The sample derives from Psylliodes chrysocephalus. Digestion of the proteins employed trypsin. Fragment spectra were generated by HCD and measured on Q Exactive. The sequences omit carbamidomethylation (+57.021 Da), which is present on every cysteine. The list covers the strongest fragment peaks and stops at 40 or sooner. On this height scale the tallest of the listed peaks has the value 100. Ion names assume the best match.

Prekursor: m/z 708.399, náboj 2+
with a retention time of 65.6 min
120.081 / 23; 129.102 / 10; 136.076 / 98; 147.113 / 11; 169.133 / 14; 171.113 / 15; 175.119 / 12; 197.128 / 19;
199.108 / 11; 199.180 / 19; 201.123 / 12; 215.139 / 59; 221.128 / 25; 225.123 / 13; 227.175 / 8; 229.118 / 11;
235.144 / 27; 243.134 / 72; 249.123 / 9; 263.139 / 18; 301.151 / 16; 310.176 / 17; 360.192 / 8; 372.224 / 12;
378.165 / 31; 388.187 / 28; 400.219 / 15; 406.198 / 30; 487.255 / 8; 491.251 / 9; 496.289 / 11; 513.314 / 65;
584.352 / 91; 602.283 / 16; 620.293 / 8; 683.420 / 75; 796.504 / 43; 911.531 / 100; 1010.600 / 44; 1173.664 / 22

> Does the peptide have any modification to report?
Modifications to report: none.

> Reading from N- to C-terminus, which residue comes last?
The residue is arginine (R).

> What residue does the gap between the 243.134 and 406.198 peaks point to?
Between the peaks lies a gap of 163.064, matching tyrosine (Y), for which the residue mass is 163.063.

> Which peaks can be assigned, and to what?
175.12	y1
513.31	y4
584.35	y5
683.42	y6
796.50	y7
911.53	y8
1010.60	y9
1173.66	y10
243.13	b2
406.20	b3
620.29	b5
496.29	y4-NH3
225.12	b2-H2O
388.19	b3-H2O
487.26	b4-H2O
602.28	b5-H2O
215.14	a2
171.11	internal VA
201.12	internal DL-CO
229.12	internal DL
235.14	internal YV-CO
263.14	internal YV
378.17	internal YVD
491.25	internal LYVD
136.08	immonium Y

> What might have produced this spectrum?
1. ELYVDLVAPQLR | high, 99%

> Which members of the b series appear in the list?
b2, b3 and b5.

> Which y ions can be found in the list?
y1, y4, y5, y6, y7, y8, y9 and y10.

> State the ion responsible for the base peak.
m/z 911.531 corresponds to y8, i.e. the last 8 residues (DLVAPQLR), charge 1+.

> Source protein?
Plancitoxin-1 (PSYICH_LOCUS13748, A0A9P0D460), residues 234 to 245.